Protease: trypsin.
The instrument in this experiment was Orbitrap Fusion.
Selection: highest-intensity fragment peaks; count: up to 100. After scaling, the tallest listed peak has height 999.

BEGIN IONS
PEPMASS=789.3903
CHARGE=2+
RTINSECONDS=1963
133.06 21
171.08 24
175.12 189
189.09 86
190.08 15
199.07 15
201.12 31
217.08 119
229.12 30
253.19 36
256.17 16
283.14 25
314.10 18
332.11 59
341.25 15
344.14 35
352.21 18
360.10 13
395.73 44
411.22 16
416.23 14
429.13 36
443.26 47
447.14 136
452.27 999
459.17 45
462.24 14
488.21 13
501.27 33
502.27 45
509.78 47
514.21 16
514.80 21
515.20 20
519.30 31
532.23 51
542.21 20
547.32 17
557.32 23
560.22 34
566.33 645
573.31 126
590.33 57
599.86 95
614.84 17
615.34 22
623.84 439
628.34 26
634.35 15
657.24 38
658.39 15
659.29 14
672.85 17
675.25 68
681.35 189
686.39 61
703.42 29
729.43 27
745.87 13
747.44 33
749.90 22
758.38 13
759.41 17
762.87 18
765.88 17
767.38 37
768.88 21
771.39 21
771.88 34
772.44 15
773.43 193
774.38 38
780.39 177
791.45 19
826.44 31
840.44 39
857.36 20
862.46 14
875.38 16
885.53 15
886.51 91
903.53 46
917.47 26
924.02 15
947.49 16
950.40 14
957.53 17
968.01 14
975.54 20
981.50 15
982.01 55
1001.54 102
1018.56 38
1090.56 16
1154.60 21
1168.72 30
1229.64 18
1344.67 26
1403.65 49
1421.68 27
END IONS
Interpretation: SEDDLDLSIASTRR
Estimated confidence: medium
Also possible: SEDDLDLSLASTRR - very low
Leucine and isoleucine cannot be told apart here.
Precursor neutral mass: 1576.766 Da
Identified fragments for the leading candidate: y8²⁺ at 452.27 | y10²⁺ at 566.33 | y11²⁺ at 623.84 | y7-NH3 at 773.43 | y1 at 175.12 | y12²⁺ at 681.35 | p-H2O²⁺ at 780.39 | b4 at 447.14 | y5-NH3 at 573.31 | b2 at 217.08 | y9-NH3 at 1001.54 | y8-NH3 at 886.51 | a2 at 189.09 | b6 at 675.25 | y6-NH3 at 686.39 | b3 at 332.11 | y5 at 590.33 | a5 at 532.23 | y9²⁺ at 509.78 | y8-H2O²⁺ at 443.26 | y8 at 903.53 | int DDLD at 459.17 | y4-NH3 at 502.27 | y7²⁺ at 395.73 | y9 at 1018.56 | b6-H2O at 657.24 | b4-H2O at 429.13 | int DDL at 344.14 | b5 at 560.22 | y9-NH3²⁺ at 501.27 | int LS at 201.12 | y4 at 519.30 | int DL at 229.12 | y6 at 703.42 | y12-NH3 at 1344.67 | y10-H2O²⁺ at 557.32 | y11-H2O²⁺ M+1 at 615.34 | b8-H2O at 857.36 | b5-H2O at 542.21 | b3-H2O at 314.10 | y11-NH3 at 1229.64 | y12-NH3²⁺ at 672.85 | y11-H2O²⁺ at 614.84 | y7-H2O at 772.44 | y8-H2O at 885.53 | b2-H2O at 199.07 | int ASTR at 416.23 | int EDD at 360.10 | y13²⁺ at 745.87